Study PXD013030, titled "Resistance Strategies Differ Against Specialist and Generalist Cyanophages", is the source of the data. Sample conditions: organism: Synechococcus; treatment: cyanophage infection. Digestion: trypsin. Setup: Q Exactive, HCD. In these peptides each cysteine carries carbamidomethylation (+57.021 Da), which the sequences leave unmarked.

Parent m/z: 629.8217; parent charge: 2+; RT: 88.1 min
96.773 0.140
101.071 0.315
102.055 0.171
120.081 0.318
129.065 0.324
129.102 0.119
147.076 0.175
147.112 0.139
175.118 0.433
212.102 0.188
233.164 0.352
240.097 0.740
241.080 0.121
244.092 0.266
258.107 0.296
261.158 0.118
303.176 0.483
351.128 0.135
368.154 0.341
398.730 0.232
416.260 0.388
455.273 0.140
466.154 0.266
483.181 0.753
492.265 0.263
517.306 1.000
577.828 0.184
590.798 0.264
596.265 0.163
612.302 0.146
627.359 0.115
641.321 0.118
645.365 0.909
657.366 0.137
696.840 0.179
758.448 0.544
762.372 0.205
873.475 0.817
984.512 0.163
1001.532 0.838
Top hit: EQQDLQTLQR
Estimated confidence: 99%
Other possibilities: nothing close
PTMs: none
Error: -2.0 ppm
Explained intensity: 70%
Cleavages seen: 8 of 9
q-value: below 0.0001
Neutral mass: 1257.629 Da
Assigned peaks:
mz,ion
101.071,Q immonium
102.055,a1
175.118,y1
240.097,b2-18
241.080,b2-17
244.092,int QD
258.107,b2
303.176,y2
368.154,b3-18
416.260,y3
483.181,b4-18
492.265,y8-18^2
517.306,y4
596.265,b5-18
627.359,y5-18
645.365,y5
758.448,y6
873.475,y7
984.512,y8-17
1001.532,y8